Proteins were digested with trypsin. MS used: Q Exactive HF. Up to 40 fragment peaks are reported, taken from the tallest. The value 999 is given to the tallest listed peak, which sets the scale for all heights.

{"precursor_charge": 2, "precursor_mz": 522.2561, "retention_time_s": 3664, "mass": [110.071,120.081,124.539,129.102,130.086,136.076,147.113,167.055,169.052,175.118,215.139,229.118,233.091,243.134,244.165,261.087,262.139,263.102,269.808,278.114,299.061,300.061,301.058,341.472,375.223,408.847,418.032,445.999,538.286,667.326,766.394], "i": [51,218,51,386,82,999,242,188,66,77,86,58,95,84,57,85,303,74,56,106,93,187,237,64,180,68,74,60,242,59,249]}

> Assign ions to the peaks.
y_1-H2O 129.10 | y_1-NH3 130.09 | imm Y 136.08 | y_1 147.11 | VE internal 229.12 | b_2-NH3 261.09 | y_2 262.14 | b_2 278.11 | y_3 375.22 | y_4 538.29 | y_5 667.33 | y_6 766.39

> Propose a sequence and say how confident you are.
YNVEYIDK [99%]